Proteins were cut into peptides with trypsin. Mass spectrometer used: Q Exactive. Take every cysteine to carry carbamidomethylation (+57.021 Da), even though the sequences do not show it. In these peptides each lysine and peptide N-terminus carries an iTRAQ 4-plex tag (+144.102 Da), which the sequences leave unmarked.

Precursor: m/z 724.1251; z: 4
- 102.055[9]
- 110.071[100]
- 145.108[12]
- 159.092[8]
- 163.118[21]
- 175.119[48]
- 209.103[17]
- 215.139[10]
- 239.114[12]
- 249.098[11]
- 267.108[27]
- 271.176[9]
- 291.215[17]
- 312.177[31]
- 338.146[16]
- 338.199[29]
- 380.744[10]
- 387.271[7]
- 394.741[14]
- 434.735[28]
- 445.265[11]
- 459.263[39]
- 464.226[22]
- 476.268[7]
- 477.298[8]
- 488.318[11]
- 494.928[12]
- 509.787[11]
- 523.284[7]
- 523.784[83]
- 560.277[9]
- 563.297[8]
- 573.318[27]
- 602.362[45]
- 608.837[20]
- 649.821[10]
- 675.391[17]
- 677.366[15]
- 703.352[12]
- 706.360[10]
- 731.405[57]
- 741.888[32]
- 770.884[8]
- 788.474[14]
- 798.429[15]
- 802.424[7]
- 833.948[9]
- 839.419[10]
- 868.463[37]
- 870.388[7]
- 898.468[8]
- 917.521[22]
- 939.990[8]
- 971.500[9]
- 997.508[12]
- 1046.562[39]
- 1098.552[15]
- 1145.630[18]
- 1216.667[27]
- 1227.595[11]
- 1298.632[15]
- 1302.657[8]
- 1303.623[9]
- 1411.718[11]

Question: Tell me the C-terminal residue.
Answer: Arginine, i.e. R.

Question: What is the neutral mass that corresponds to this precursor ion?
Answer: In daltons, 2892.471, from (m/z − 1.00728) × 4.

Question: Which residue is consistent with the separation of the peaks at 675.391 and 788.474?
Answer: Difference 113.083, in line with leucine or isoleucine (L/I) (residue mass 113.084).

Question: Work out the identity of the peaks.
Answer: immonium E at 102.055; immonium H at 110.071; tag ion at 145.108; y1 at 175.119; internal-AH at 209.103; internal-HE-CO at 239.114; internal-HE-H2O at 249.098; internal-HE at 267.108; y2-NH3 at 271.176; internal-AHE at 338.146; b3^2 at 338.199; y3 at 387.271; b4^2 at 394.741; y7^2 at 434.735; b5^2 at 459.263; y4 at 488.318; b10^3 at 494.928; b6^2 at 523.784; b7^2 at 573.318; y5 at 602.362; b8^2 at 608.837; y11^2 at 649.821; b3 at 675.391; b9^2 at 677.366; y12^2 at 706.360; y6 at 731.405; b10^2 at 741.888; y13^2 at 770.884; b4 at 788.474; b11^2 at 798.429; b12^2 at 833.948; y14^2 at 839.419; y7 at 868.463; b13^2 at 898.468; b5 at 917.521; b14-H2O^2 at 939.990; y8 at 997.508; b6 at 1046.562; y9 at 1098.552; b7 at 1145.630; b8 at 1216.667; y10 at 1227.595; y11 at 1298.632; y12 at 1411.718

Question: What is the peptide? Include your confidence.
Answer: KEELEEVAHELAETEHENTVLR [99%]

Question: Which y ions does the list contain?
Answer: y1, y3, y4, y5, y6, y7, y8, y9, y10, y11, y12, y13 and y14.

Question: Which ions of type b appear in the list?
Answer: b3, b4, b5, b6, b7, b8, b9, b10, b11, b12 and b13.

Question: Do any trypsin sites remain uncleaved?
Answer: 1; cleavage was missed after K1.

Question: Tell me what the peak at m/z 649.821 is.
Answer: m/z 649.821 is y11^2: the last 11 residues (AETEHENTVLR), charge 2+.